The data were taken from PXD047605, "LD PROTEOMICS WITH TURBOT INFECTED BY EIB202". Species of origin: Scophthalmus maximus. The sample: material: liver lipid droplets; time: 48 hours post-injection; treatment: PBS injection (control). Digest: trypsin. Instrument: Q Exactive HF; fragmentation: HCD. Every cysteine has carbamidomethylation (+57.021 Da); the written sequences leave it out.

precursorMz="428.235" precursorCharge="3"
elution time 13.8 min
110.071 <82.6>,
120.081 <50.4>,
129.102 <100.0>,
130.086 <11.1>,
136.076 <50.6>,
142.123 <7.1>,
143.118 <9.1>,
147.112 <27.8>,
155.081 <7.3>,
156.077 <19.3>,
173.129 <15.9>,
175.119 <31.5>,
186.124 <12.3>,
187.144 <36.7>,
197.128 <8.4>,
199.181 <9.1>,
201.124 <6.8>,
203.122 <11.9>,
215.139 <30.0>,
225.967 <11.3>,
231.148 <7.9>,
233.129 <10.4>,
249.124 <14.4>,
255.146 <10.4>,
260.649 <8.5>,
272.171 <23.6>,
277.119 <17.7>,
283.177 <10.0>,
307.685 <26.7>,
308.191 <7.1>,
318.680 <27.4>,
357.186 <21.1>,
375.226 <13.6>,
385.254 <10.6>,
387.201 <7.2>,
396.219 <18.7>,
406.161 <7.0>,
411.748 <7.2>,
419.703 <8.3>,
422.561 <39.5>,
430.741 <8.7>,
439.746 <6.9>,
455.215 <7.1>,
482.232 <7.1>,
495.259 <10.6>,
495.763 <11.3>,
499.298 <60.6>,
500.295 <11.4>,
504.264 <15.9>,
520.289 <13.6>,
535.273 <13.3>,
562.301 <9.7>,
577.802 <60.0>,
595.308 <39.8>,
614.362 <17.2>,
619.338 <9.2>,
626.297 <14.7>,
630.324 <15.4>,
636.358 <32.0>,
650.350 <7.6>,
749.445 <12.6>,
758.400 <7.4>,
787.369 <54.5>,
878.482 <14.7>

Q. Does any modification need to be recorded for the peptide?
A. Nope.

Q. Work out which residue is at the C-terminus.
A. R, arginine.

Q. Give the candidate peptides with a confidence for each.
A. KFEELHNLPR
Chance of being right: 0.99

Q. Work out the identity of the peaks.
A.
mz,ion
175.119,y(1)
272.171,y(2)
385.254,y(3)
499.298,y(4)
636.358,y(5)
318.680,y(5)^2
749.445,y(6)
375.226,y(6)^2
878.482,y(7)
439.746,y(7)^2
504.264,y(8)^2
577.802,y(9)^2
255.146,y(2)-17
619.338,y(5)-17
430.741,y(7)-18^2
495.259,y(8)-18^2
387.201,b(3)-18
422.561,prec-17^3
249.124,internal FE-28
277.119,internal FE
406.161,internal FEE
110.071,imm. H
120.081,imm. F
495.763,y(8)-18^2 isotope

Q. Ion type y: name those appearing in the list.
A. y1, y2, y3, y4, y5, y6, y7, y8 and y9.

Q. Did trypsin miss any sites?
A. After K1; 1 in total.

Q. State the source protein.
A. AB hydrolase-1 domain-containing protein (ephx2, A0A8D2ZMU2), residues 55 to 64 (other genes whose proteins hold it: 2).